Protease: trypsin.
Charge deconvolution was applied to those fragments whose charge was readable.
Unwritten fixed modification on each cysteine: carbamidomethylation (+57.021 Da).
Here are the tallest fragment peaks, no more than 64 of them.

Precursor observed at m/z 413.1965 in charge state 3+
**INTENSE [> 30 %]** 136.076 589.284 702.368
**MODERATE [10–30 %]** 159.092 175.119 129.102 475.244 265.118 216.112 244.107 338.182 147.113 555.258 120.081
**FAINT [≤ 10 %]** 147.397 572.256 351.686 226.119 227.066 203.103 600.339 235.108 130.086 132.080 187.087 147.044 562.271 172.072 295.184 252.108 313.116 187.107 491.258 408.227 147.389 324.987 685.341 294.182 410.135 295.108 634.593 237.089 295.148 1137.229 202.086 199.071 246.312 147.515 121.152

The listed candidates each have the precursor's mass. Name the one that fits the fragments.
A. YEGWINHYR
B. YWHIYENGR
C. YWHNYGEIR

Chosen: A (YEGWINHYR).

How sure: 99%
Fragment annotation:
ion	m/z
y1	175.12
y2	338.18
y3	475.24
y4	589.28
y4(2+)	295.15
y5	702.37
y5(2+)	351.69
y4-17	572.26
y5-17	685.34
a2	265.12
int(GW-28)	216.11
int(GW)	244.11
int(NH)	252.11
Y immonium	136.08
W immonium	159.09